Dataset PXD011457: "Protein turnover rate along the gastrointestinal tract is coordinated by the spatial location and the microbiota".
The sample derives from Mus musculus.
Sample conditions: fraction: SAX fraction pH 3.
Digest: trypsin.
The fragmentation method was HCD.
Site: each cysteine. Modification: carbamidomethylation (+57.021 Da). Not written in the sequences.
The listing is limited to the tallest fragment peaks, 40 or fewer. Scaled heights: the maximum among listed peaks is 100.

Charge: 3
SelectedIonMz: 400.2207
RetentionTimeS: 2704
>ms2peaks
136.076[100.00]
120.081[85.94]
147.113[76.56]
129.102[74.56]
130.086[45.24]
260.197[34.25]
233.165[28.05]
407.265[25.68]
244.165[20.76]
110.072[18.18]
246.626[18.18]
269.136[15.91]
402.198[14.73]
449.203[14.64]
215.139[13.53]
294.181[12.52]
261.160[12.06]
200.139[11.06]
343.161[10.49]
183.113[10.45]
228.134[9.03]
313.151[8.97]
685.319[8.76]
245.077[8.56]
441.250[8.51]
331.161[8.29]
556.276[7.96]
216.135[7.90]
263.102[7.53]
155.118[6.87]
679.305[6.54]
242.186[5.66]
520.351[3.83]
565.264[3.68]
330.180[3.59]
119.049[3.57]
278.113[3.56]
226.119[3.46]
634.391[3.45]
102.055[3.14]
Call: SKDAYNIFLK
Confidence in the match: 0.99
Modifications: none
Calculated mass: 1197.6394 Da
Precursor mass error: +0.7 ppm
Explained intensity: 74%
Backbone bonds with an ion: 8 of 9
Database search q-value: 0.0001
Protein match: Leucine-rich PPR motif-containing protein, mitochondrial (Lrpprc, Q6PB66)
Residues: 1047-1056
Organism: Mus musculus
Observed mass: 1197.640 Da
Residues whose order the peaks leave open: S1-K2
Ion assignments: [(147.113, "y1"), (260.197, "y2"), (407.265, "y3"), (520.351, "y4"), (634.391, "y5"), (216.135, "b2"), (331.161, "b3"), (402.198, "b4"), (565.264, "b5"), (679.305, "b6"), (129.102, "y1-H2O"), (130.086, "y1-NH3"), (242.186, "y2-H2O"), (313.151, "b3-H2O"), (200.139, "int(NI-CO)"), (228.134, "int(NI)"), (233.165, "int(IF-CO)"), (261.160, "int(IF)"), (278.113, "int(YN)"), (120.081, "imm. F"), (136.076, "imm. Y")]